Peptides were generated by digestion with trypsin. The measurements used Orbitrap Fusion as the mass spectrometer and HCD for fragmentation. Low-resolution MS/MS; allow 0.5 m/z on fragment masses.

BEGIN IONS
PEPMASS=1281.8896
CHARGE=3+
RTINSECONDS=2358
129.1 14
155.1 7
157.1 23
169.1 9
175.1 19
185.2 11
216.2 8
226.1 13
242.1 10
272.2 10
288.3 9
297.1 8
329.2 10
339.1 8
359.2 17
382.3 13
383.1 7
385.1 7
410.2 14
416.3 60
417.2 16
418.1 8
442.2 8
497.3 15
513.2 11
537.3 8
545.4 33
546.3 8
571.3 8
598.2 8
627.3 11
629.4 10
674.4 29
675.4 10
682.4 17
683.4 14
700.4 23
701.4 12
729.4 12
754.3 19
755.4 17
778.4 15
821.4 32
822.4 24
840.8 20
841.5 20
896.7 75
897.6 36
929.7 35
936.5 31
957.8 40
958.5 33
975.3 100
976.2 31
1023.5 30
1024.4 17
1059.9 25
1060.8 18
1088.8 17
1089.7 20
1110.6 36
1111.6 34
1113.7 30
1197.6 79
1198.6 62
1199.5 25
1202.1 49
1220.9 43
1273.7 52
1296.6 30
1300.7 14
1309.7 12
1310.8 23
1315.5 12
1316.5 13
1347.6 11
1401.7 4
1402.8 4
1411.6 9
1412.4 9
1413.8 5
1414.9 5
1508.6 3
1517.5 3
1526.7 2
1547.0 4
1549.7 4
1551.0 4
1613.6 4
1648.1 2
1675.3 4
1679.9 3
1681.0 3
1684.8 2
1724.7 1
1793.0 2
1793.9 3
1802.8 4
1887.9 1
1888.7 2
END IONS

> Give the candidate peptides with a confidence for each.
ALGPASEQSENEKDDASQVSSTSNDVSSSDFEEGPSR, probability 99%

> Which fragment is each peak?
y1 175.1, y3 359.2, y4 416.3, y5 545.4, y6 674.4, y7 821.4, y8 936.5, y9 1023.5, y10 1110.6, y11 1197.6, y12 1296.6, y13 1411.6, y18 1887.9, y25++ 1316.5, y35+++ 1220.9, b2 185.2, b3 242.1, b4 339.1, b5 410.2, b6 497.3, b8 754.3, b9 841.5, b18++ 929.7, y14-NH3 1508.6, y34-H2O++ 1793.0, a5 382.3, a2 or y1-H2O 157.1, y4 isotope 417.2, y5 isotope 546.3, y6 isotope 675.4, y9 isotope 1024.4, y11 isotope 1198.6, y18 isotope 1888.7

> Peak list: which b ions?
b2, b3, b4, b5, b6, b8, b9 and b18.

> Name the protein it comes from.
Protein Jumonji (Jarid2, Q62315), residues 70 to 106.

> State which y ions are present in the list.
y1, y3, y4, y5, y6, y7, y8, y9, y10, y11, y12, y13, y18, y25 and y35.

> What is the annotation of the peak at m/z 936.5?
m/z 936.5 is labelled y8, which refers to the last 8 residues (DFEEGPSR), charge 1+.